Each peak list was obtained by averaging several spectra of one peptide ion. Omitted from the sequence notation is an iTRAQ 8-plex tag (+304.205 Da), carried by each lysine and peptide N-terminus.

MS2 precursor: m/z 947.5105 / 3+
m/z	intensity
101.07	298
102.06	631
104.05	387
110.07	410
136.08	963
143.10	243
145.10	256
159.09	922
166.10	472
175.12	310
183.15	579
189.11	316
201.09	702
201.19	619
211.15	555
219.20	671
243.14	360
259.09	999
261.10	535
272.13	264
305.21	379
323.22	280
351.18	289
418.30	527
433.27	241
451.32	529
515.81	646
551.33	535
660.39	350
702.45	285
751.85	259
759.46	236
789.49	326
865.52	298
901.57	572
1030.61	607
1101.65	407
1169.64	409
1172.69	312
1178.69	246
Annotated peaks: b(1) +L at 418.30 | b(6) at 901.57 | b(7) +E at 1030.61 | b(8) +A at 1101.65 | b(9) +A at 1172.69 | immonium E at 102.06 | immonium M at 104.05 | immonium H at 110.07 | cleaved tag at 305.21
Matches: {"LAEGLLEAAEEAGIPLVVNHVGGMF": "90%"}
Modified residues: only the fixed ones
Elemental formula: C121[13C]7H206N31[15N]O38S
Calculated mass: 2839.5097 Da
Explained intensity: 23%
Bond coverage: 5 of 24
From protein: Glutamate-1-semialdehyde 2,1-aminomutase (hemL, P23893)
Taxon: Escherichia coli
Order not fixed by the main ion series: A2-L6, E10-F25

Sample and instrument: The biological source of the sample is Escherichia coli. The data were collected using HCD fragmentation.